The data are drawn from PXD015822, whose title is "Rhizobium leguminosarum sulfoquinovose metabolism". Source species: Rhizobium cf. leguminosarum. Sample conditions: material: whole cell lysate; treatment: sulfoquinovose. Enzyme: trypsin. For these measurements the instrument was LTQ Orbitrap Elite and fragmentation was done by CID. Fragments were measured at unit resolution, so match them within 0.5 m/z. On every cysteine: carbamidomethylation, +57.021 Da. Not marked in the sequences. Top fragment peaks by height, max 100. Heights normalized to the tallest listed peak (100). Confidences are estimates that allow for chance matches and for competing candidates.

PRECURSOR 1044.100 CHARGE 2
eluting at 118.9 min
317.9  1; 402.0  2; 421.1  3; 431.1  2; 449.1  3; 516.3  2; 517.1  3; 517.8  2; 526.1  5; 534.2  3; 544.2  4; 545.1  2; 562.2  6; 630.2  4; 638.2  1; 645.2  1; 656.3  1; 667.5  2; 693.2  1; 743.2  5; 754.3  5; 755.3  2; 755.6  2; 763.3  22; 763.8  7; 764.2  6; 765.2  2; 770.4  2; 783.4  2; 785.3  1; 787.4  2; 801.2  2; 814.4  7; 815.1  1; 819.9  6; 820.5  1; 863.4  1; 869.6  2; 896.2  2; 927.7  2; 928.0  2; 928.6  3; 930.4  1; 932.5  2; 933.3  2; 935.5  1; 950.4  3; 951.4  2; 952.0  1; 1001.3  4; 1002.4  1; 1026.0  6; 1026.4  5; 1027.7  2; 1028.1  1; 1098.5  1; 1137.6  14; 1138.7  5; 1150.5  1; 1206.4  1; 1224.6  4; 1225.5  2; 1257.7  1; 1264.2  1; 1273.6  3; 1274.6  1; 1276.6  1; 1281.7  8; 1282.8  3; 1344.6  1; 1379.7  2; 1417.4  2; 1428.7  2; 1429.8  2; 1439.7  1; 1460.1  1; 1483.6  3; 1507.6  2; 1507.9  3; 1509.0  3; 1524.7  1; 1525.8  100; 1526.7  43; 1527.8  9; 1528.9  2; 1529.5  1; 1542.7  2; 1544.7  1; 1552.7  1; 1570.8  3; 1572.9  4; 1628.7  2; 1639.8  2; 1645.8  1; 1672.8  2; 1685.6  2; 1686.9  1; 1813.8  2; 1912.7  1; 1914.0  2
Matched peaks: {"517.1": "y4", "630.2": "y5", "743.2": "y6", "814.4": "y7", "1137.6": "y10", "1224.6": "y11", "1281.7": "y12", "1525.8": "y14", "763.3": "y14++", "819.9": "y15++", "449.1": "b4", "562.2": "b5", "950.4": "b9", "1273.6": "b12", "1570.8": "b15", "1507.9": "y14-H2O", "754.3": "y14-H2O++", "431.1": "b4-H2O", "544.2": "b5-H2O", "932.5": "b9-H2O", "421.1": "a4", "534.2": "a5", "545.1": "b5-H2O isotope", "951.4": "b9 isotope", "1138.7": "y10 isotope", "1225.5": "y11 isotope", "1274.6": "b12 isotope", "1282.8": "y12 isotope", "1526.7": "y14 isotope"}
Sequences that fit: {"ISTFIPFGSPLLALIDQVR": "99%"}
Formula: C99H159N23O26
Calculated mass: 2086.1827 Da